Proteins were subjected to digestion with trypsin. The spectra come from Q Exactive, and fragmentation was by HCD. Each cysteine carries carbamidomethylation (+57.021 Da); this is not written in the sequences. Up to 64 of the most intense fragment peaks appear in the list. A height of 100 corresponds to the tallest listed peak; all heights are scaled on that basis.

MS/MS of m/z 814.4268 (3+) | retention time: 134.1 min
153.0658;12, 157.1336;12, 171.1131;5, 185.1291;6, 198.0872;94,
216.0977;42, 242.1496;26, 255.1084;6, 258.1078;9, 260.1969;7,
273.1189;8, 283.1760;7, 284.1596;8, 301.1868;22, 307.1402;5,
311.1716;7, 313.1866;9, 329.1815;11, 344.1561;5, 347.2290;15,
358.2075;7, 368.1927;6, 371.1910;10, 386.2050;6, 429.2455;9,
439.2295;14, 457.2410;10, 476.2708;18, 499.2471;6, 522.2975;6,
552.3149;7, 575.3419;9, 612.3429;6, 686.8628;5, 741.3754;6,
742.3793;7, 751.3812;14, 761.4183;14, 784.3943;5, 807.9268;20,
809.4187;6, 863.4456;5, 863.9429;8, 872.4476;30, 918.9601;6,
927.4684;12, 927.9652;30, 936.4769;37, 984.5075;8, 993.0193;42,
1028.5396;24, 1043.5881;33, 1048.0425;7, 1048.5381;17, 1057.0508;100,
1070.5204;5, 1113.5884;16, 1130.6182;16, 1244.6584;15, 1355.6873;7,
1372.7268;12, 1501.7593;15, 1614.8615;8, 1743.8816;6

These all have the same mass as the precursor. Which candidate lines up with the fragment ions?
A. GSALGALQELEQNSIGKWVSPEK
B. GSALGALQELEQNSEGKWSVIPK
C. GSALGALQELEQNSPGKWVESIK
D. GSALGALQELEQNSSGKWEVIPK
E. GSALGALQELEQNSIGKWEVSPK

Answer C: GSALGALQELEQNSPGKWVESIK.

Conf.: 99%
Identified fragments:
| m/z | ion |
|---|---|
| 1057.0508 | y19^2 |
| 198.0872 | b3-18 |
| 993.0193 | y17^2 |
| 216.0977 | b3 |
| 936.4769 | y16^2 |
| 1043.5881 | y9 |
| 872.4476 | y15^2 |
| 927.9652 | y16-17^2 |
| 242.1496 | internal LQ |
| 1028.5396 | y18^2 |
| 301.1868 | a4 |
| 807.9268 | y14^2 |
| 476.2708 | y4 |
| 1048.5381 | y19-17^2 |
| 1130.6182 | y10 |
| 1113.5884 | y20^2 |
| 347.2290 | y3 |
| 1501.7593 | y13 |
| 1244.6584 | y11 |
| 751.3812 | y13^2 |
| 439.2295 | b6-18 |
| 761.4183 | y6 |
| 927.4684 | y16-18^2 |
| 1372.7268 | y12 |
| 157.1336 | internal AL-28 |
| 329.1815 | b4 |
| 371.1910 | internal LQE |
| 457.2410 | b6 |
| 258.1078 | internal QE |
| 313.1866 | internal ALQ |
| 575.3419 | y5 |
| 429.2455 | a6 |
| 984.5075 | y17-17^2 |
| 863.9429 | y15-17^2 |
| 1614.8615 | y14 |
| 283.1760 | internal PGK |
| 1355.6873 | y12-17 |
| 358.2075 | a5 |
| 311.1716 | b4-18 |
| 552.3149 | b7-18 |
| 260.1969 | y2 |
| 742.3793 | y13-18^2 |
| 185.1291 | internal AL |
| 809.4187 | b9-18 |
| 368.1927 | b5-18 |
| 1743.8816 | y15 |
| 522.2975 | y9^2 |
| 386.2050 | b5 |
| 686.8628 | y12^2 |
| 863.4456 | y15-18^2 |
| 171.1131 | internal LG |